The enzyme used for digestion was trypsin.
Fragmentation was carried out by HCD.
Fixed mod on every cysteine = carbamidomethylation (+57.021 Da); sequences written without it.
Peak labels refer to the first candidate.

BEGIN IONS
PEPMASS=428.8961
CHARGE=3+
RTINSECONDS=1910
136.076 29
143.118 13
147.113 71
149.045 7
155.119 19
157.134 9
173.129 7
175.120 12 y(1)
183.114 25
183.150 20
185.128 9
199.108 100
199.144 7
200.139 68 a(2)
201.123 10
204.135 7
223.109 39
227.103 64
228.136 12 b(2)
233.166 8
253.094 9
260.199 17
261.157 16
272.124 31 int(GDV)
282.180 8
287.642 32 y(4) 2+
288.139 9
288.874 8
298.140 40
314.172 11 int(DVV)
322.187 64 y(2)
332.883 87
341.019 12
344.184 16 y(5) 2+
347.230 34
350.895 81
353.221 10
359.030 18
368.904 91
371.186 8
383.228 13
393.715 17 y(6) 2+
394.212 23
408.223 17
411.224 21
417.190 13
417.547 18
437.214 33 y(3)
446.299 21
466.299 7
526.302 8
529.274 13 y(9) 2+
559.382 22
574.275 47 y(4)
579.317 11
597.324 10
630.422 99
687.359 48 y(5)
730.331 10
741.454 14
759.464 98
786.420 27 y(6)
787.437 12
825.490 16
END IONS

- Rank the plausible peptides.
  NLGDVVLHDFR [0.99]

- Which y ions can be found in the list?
  y1, y2, y3, y4, y5, y6 and y9.

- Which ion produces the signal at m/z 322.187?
  m/z 322.187 represents y(2), namely the last 2 residues (FR), charge 1+.

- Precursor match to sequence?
  Compared with the calculated m/z (428.8947), the error amounts to +3.3 ppm.